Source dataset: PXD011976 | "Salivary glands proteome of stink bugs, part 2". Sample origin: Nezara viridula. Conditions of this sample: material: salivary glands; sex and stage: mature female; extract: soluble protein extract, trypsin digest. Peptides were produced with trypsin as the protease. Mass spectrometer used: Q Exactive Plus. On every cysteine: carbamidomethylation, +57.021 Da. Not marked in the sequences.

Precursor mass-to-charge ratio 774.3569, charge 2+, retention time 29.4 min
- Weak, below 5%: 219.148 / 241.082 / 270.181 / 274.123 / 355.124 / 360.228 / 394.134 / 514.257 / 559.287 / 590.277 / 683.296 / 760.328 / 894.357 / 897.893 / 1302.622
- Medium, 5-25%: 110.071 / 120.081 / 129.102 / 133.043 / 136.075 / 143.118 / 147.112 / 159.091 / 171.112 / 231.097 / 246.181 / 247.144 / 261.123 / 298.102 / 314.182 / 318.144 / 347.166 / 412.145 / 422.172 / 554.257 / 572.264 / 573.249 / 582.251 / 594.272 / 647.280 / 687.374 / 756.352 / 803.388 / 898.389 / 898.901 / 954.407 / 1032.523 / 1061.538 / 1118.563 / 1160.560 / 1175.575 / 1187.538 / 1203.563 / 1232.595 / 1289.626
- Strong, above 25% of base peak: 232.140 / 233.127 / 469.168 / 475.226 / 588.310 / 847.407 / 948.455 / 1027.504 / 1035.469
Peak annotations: y2 = 232.140 | y3 = 347.166 | y4 = 475.226 | y5 = 588.310 | y6 = 687.374 | y7 = 847.407 | y8 = 948.455 | y9 = 1061.538 | y10 = 1118.563 | y11 = 1175.575 | y12 = 1232.595 | y13 = 1289.626 | b2-H2O = 241.082 | b3-H2O = 298.102 | b4-H2O = 355.124 | b5-H2O = 412.145 | b6-H2O = 469.168 | b7-H2O = 582.251 | b8-H2O = 683.296 | a2 = 231.097 | imm(C(cam)) = 133.043
Top hit: EEGGGGITCVLQDGR (firm, 99%)
Intensity explained: 49%
Taxon: Nezara viridula
Observed mass: 1546.699 Da
Residues whose order the peaks leave open: G14-R15
Probably mixed in: GLVTGGSYNSNQGCIPYGIQPCEHHVPGPHPQCDK (5+, m/z 772.95): y1 = 147.112 | b2 = 171.112 | b3 = 270.181 | y3 = 422.172 | y5 = 647.280 | y9 = 1035.469